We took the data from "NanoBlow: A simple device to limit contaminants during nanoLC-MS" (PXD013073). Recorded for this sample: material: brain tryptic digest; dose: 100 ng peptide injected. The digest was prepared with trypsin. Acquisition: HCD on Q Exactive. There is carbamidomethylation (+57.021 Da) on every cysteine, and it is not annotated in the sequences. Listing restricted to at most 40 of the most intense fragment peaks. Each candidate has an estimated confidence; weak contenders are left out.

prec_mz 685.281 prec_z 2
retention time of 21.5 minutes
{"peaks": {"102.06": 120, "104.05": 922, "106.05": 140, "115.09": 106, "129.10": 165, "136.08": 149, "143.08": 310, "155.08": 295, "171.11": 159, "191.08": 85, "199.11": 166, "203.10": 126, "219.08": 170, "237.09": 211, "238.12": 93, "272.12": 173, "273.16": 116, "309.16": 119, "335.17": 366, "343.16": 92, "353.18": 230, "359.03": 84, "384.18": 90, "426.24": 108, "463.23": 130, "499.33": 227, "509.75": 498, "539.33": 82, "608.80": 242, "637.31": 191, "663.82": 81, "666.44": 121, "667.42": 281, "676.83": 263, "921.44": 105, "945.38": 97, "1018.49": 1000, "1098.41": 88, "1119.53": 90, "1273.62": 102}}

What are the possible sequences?
AAEATEDQETSMS [very strong, 99%]

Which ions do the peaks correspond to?
104.05: Imm-M
143.08: b2
237.09: y2
272.12: b3
219.08: y2-H2O
106.05: y1
102.06: Imm-E
115.09: a2
945.38: b9
343.16: b4
1098.41: y10